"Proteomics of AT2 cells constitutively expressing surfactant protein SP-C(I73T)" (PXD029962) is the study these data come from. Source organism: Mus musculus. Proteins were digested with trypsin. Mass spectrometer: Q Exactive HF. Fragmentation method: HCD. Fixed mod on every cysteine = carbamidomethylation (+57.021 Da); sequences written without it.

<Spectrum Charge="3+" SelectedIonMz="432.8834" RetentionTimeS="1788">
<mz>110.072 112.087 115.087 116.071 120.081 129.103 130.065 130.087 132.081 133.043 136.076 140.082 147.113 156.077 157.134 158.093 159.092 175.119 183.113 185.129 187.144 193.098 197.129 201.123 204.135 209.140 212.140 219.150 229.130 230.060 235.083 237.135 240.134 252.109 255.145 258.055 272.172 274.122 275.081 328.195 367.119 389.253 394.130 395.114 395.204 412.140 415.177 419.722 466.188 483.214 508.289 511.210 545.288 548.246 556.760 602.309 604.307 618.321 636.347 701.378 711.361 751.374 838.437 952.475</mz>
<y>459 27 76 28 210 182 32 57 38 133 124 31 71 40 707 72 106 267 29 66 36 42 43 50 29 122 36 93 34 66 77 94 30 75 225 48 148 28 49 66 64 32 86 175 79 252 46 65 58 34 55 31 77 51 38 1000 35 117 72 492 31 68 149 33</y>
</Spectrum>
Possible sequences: {"AICNHVGLCPR": "99%"}
Calculated monoisotopic mass: 1295.6227 Da
Matched intensity: 65%
Backbone bonds with an ion: 8 of 10
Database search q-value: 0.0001
Protein: Pulmonary surfactant-associated protein B (Sftpb, P50405)
Species: Mus musculus
Neutral mass: 1295.628 Da
Order not fixed by the main ion series: A1-I2, L8-C9
Annotation: 602.309 -> y5 | 157.134 -> a2 | 701.378 -> y6 | 110.072 -> imm. H | 175.119 -> y1 | 412.140 -> int. CNH | 255.145 -> y2-NH3 | 838.437 -> y7 | 272.172 -> y2 | 133.043 -> imm. C(cam) | 209.140 -> int. HV-CO | 237.135 -> int. HV | 545.288 -> y4 | 252.109 -> int. NH | 158.093 -> y1-NH3 | 185.129 -> b2 | 419.722 -> y7++ | 548.246 -> y9-NH3++ | 275.081 -> int. CN | 415.177 -> y3-NH3 | 556.760 -> y9++ | 952.475 -> y8 | 511.210 -> int. CNHV | 274.122 -> int. IC | 112.087 -> imm. R-NH3